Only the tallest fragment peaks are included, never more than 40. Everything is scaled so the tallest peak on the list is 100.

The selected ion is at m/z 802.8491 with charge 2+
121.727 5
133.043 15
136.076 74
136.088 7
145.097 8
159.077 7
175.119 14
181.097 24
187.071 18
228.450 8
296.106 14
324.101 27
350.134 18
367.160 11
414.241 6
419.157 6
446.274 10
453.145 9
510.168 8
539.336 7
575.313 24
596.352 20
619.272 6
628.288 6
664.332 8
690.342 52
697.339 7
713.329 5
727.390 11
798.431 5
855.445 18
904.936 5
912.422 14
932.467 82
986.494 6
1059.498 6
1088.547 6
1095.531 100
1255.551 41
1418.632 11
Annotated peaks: 175.119 y1 +R, 446.274 y4 +TAV, 575.313 y5 +E, 690.342 y6 +D, 932.467 y8 +EL, 1095.531 y9 +Y, 1255.551 y10 +C[+57.0215], 628.288 y10^2, 1418.632 y11 +Y, 187.071 b2 +GE, 350.134 b3 +Y, 510.168 b4 +C[+57.0215], 619.272 y10-H2O^2, 159.077 a2, 296.106 int. YC[+57.0215]-CO, 324.101 int. YC[+57.0215], 453.145 int. EYC[+57.0215], 133.043 imm(C(cam)), 136.076 imm(Y)
Shortlist: {"GEYC[+57.0215]YELDETAVR": "secure, 99%"}
Mods: carbamidomethylation on C4
Calculated mass: 1603.6824 Da
Error: +0.8 ppm
Taxon: Rattus norvegicus
Neutral mass: 1603.684 Da
Order not fixed by the main ion series: G1-E2, E6-L7, T10-V12

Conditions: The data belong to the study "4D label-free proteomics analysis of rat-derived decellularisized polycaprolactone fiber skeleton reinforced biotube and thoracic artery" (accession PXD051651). Sample origin: Rattus norvegicus. The sample: material: decellularized polycaprolactone fiber reinforced biotube. Digestion: trypsin. Instrument: Orbitrap Fusion; fragmentation: HCD.